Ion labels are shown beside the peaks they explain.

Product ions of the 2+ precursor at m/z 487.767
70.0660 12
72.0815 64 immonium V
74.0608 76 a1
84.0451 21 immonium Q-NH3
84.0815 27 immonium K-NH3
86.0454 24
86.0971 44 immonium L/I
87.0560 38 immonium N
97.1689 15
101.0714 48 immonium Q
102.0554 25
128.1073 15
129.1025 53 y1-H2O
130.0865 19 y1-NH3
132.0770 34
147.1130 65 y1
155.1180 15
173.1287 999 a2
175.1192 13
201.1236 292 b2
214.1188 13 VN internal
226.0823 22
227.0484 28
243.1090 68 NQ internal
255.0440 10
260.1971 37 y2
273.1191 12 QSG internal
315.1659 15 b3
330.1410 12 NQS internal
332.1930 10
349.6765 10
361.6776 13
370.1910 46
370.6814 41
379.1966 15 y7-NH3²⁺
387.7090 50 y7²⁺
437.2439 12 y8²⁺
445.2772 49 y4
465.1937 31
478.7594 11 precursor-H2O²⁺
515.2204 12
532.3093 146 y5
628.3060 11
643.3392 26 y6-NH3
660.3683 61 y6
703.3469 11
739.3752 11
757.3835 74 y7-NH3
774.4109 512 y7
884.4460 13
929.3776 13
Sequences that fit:
- TVNQSGQLK - 99%
Modified residues: none
Intensity explained: 87%
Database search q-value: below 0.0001
Protein match: Nucleoprotein TPR (Mgtor, A1Z8P9)
Precursor neutral mass: 973.519 Da

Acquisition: Organism of origin: Drosophila melanogaster. Sample details: strain: S2R+; material: cells; genotype: control knockdown (lacZ dsRNA). Digest: trypsin. The measurements used Q Exactive Plus as the mass spectrometer and HCD for fragmentation.